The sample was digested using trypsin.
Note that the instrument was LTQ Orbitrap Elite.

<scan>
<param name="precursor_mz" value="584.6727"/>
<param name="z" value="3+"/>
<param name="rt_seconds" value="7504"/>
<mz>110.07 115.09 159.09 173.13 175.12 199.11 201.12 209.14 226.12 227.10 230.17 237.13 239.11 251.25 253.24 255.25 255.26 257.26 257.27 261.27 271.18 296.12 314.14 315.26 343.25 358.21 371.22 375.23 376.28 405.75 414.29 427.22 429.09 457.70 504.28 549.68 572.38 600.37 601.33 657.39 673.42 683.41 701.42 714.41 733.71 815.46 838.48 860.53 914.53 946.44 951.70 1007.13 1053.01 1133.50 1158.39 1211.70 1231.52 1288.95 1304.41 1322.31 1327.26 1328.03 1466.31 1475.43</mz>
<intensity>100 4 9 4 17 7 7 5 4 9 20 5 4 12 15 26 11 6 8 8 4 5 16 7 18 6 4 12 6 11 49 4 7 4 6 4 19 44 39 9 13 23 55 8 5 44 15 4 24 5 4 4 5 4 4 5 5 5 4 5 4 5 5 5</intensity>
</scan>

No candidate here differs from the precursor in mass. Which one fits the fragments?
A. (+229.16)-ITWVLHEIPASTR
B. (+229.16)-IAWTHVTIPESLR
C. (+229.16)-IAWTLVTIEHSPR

The peptide is (+229.16)-IAWTHVTIPESLR (B).

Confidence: very strong, 99%
Annotation: 110.07 imm. H; 159.09 imm. W; 173.13 internal-VT-CO; 175.12 y1; 199.11 internal-PE-CO; 201.12 internal-VT; 209.14 internal-HV-CO; 227.10 internal-PE; 230.17 whole tag; 237.13 internal-HV; 239.11 internal-TH; 271.18 y2-NH3; 296.12 internal-PES-H2O; 314.14 internal-PES; 315.26 a1; 343.25 b1; 358.21 y3-NH3; 375.23 y3; 414.29 b2; 427.22 internal-IPES; 504.28 y4; 572.38 a3; 600.37 b3; 601.33 y5; 673.42 a4; 683.41 b4-H2O; 701.42 b4; 714.41 y6; 815.46 y7; 838.48 b5; 914.53 y8